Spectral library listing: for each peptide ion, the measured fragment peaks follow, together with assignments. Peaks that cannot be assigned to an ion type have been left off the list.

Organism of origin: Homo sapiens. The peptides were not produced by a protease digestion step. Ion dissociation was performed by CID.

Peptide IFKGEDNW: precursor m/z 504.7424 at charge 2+
233.1647 44 a2
261.1607 22 b2
276.1694 6 internal-FK
302.1139 4 y2-NH3
319.1381 9 y2
389.2560 7 b3
434.1677 9 y3
495.7385 29 prec-H2O^2+
496.2295 96 prec-NH3^2+
575.3191 18 b5
603.2048 14 y5-NH3
620.2305 19 y5
690.3405 15 b6
731.3018 14 y6-NH3
748.3262 100 y6
787.3571 9 b7-NH3
804.3898 51 b7
878.3654 7 y7-NH3
895.3953 24 y7
Est. probability: 99%

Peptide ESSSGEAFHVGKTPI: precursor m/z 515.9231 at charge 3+
373.1342 20 b4-H2O
376.2242 16 y7^2+
443.8962 20 y13^3+
444.2303 27 y13^3+ M+1
449.7624 40 y8^2+
485.2796 100 y9^2+
549.8026 23 y10^2+
559.1970 27 b6-H2O
578.3109 94 y11^2+
614.3801 8 y6
621.8289 28 y12^2+
630.2343 13 b7-H2O
665.3353 13 y13^2+
Est. probability: 99%

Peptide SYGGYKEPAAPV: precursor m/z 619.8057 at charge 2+
215.1387 30 y2
223.1042 5 a2
251.1005 4 b2
286.1766 2 y3
454.2640 5 y5
528.2071 5 b5
561.2647 7 b11^2+
583.3082 2 y6
611.3006 7 prec-NH3^2+
711.4036 8 y7
785.3410 6 b7
953.4290 7 b9
988.5167 9 y10
1024.4713 100 b10
Est. probability: 99%

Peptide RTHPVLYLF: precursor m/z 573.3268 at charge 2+
277.1534 10 internal-LY
279.1692 13 y2
352.7151 34 b6^2+
395.2143 25 b3
434.2451 100 b7^2+
490.7871 78 b8^2+
591.3325 18 b5
704.4186 31 b6
751.4378 9 y6
867.4830 48 b7
Est. probability: 99%